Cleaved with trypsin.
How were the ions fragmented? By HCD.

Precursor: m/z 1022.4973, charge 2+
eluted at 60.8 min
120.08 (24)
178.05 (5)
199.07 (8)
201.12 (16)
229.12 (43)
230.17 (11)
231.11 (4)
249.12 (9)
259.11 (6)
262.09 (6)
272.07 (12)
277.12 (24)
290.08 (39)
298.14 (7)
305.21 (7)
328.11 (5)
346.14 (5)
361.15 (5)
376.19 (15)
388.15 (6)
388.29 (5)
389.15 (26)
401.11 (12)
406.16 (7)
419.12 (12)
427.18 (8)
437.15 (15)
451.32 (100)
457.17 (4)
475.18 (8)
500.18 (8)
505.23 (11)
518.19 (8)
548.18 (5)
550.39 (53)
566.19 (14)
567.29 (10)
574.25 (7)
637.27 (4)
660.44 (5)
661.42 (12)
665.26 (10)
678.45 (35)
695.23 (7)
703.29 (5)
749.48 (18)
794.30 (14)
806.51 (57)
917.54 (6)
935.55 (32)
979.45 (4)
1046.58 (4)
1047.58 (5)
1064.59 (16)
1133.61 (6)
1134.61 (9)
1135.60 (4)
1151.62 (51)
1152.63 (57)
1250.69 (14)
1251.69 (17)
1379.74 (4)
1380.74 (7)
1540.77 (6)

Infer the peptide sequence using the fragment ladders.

The precursor ion at m/z 1022.4973 carries charge 2+, so its neutral mass is 2042.980 Da.

y series read C-terminus first; origin at water plus a proton (19.018):
y1 451.32: +432.30 = K(+304.21)
y2 550.39: +99.07 = V
y3 678.45: +128.06 = Q
y4 749.48: +71.03 = A
y5 806.51: +57.03 = G
y6 935.55: +129.04 = E
y7 1064.59: +129.04 = E
y8 1151.62: +87.03 = S
y9 1250.69: +99.07 = V
y10 1379.74: +129.05 = E
End of the y ladder to MH+: 664.25 = a gap, not read here

b series, N-terminal residue first, counted from a proton (1.007):
b2 229.12: +228.11 = perhaps D + L/I, or E + V, or M + P (order unknown)
b3 376.19: +147.07 = F
b4 505.23: +129.04 = E
b5 665.26: +160.03 = C(+57.02)
b6 794.30: +129.04 = E

Putting the steps together: <gap 228.11>FEC[Carbamidomethyl]EVSEEGAQVK[TMTpro]. This is not a full sequence.

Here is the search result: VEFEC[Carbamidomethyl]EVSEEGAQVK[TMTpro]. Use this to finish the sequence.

228.11 = VE (calculated 228.111)
Its calculated mass is 2042.979 Da, and the precursor gives 2042.980.

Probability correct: 0.99
Explained peaks:
m/z 451.32: y(1)
m/z 550.39: y(2)
m/z 678.45: y(3)
m/z 749.48: y(4)
m/z 806.51: y(5)
m/z 935.55: y(6)
m/z 1064.59: y(7)
m/z 1151.62: y(8)
m/z 1250.69: y(9)
m/z 1379.74: y(10)
m/z 229.12: b(2)
m/z 376.19: b(3)
m/z 505.23: b(4)
m/z 665.26: b(5)
m/z 794.30: b(6)
m/z 660.44: y(3)-H2O
m/z 661.42: y(3)-NH3
m/z 917.54: y(6)-H2O
m/z 1046.58: y(7)-H2O
m/z 1133.61: y(8)-H2O
m/z 201.12: a(2)
m/z 637.27: a(5)
m/z 249.12: int(EF-CO)
m/z 259.11: int(EF-H2O)
m/z 262.09: int(EC[Carbamidomethyl]-CO)
m/z 272.07: int(EC[Carbamidomethyl]-H2O)
m/z 277.12: int(EF)
m/z 290.08: int(EC[Carbamidomethyl])
m/z 388.15: int(EFE-H2O)
m/z 389.15: int(C[Carbamidomethyl]EV)
m/z 401.11: int(EC[Carbamidomethyl]E-H2O)
m/z 406.16: int(EFE)
m/z 419.12: int(EC[Carbamidomethyl]E)
m/z 437.15: int(FEC[Carbamidomethyl])
m/z 518.19: int(EC[Carbamidomethyl]EV)
m/z 566.19: int(EFEC[Carbamidomethyl])
m/z 120.08: imm. F
m/z 305.21: whole tag
m/z 1047.58: y(7)-H2O+i
m/z 1152.63: y(8)+i
m/z 1251.69: y(9)+i
m/z 1380.74: y(10)+i